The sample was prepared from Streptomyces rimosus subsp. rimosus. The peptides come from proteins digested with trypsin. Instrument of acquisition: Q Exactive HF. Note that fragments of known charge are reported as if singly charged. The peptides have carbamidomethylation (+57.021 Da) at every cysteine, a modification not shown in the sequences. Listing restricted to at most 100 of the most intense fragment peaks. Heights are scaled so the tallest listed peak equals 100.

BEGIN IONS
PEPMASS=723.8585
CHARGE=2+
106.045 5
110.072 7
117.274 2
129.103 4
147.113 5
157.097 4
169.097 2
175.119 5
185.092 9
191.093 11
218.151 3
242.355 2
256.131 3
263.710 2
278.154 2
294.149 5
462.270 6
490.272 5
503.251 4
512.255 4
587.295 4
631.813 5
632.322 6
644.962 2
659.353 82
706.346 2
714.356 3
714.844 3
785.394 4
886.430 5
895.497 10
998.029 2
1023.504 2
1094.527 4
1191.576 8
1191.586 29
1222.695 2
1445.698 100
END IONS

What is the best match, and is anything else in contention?
SPAPAHTAHDISSR 99%

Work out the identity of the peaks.
175.119 [y1], 462.270 [y4], 714.356 [y6], 785.394 [y7], 886.430 [y8], 1023.504 [y9], 512.255 [y9++], 1094.527 [y10], 1191.586 [y11], 631.813 [y12++], 185.092 [b2], 256.131 [b3], 503.251 [y9-H2O++], 587.295 [y11-H2O++], 157.097 [a2], 714.844 [precursor-H2O++], 110.072 [immonium H]

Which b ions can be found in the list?
b2 and b3.